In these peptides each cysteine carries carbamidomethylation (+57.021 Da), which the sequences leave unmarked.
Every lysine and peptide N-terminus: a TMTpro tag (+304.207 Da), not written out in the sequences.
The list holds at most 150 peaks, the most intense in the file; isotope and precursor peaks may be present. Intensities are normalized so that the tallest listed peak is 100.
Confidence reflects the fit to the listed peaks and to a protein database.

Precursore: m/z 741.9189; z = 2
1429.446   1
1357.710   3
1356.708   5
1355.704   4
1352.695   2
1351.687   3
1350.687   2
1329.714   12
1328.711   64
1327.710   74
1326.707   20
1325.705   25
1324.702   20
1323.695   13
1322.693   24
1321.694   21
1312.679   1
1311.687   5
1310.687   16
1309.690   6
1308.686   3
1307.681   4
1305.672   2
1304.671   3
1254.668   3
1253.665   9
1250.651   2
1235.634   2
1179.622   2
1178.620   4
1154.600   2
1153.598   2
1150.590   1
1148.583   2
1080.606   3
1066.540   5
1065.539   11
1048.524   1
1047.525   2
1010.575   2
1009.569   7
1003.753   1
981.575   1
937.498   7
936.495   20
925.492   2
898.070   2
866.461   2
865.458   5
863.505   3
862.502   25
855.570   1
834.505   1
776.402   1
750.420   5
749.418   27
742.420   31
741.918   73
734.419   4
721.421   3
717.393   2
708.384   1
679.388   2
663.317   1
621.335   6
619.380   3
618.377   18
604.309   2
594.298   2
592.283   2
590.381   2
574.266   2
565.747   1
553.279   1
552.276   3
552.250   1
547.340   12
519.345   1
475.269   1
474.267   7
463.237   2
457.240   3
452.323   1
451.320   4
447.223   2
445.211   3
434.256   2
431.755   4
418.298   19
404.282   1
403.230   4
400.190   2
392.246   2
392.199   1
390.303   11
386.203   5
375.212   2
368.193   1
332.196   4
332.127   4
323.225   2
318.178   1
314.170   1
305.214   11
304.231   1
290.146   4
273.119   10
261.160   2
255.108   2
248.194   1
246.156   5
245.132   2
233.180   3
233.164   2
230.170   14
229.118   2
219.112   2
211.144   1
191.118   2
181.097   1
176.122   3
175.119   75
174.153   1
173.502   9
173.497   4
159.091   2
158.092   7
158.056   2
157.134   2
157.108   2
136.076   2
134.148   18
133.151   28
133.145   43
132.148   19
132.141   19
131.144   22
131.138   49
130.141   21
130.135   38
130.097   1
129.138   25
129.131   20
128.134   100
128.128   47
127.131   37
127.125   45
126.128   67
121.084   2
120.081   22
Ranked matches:
#1 LEAMLFALDR [0.99]
Calculated mass: 1481.8237 Da
Error: -0.3 ppm
Matched intensity: 70%
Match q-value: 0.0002
Neutral mass: 1481.823 Da
Marked peaks: F immonium 120.081 | F immonium 13C 121.084 | tag reporter 126.128 | tag reporter 127.125 | tag reporter 127.131 | tag reporter 128.128 | tag reporter 128.134 | tag reporter 129.131 | tag reporter 129.138 | tag reporter 130.135 | tag reporter 130.141 | tag reporter 131.138 | tag reporter 131.144 | tag reporter 132.141 | tag reporter 132.148 | tag reporter 133.145 | tag reporter 133.151 | tag reporter 134.148 | y1-H2O 157.108 | y1-NH3 158.092 | y1 175.119 | y1 13C 176.122 | int. FA-CO 191.118 | int. FA 219.112 | int. LD 229.118 | int. LF-CO 233.164 | int. ML 245.132 | int. LF 261.160 | y2-NH3 273.119 | y2 290.146 | whole tag 305.214 | int. EAM 332.127 | int. LFA 332.196 | y3-NH3 386.203 | a1 390.303 | int. MLF 392.199 | y3 403.230 | b1 418.298 | int. EAML 445.211 | int. FALD 447.223 | y4-NH3 457.240 | int. AMLF 463.237 | y4 474.267 | y4 13C 475.269 | a2 519.345 | b2 547.340 | a3 590.381 | y5-NH3 604.309 | b3 618.377 | b3 13C 619.380 | y5 621.335 | y6-NH3 717.393 | a4 721.421 | y6 734.419 | parent++ 741.918 | parent++ 13C 742.420 | b4 749.418 | b4 13C 750.420 | a5 834.505 | b5 862.502 | b5 13C 863.505 | y7 865.458 | y7 13C 866.461 | y8 936.495 | y8 13C 937.498 | a6 981.575 | b6 1009.569 | b6 13C 1010.575 | y9-H2O 1047.525 | y9-H2O 13C 1048.524 | y9 1065.539 | y9 13C 1066.540 | b7 1080.606

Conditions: Species of origin: Rattus norvegicus. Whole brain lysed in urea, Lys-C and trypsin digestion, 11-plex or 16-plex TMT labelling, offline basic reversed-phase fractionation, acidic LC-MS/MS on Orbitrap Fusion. Recorded for this sample: material: whole brain. The digesting enzyme was trypsin. The mass spectrometer used was Orbitrap Fusion, with HCD as the fragmentation method.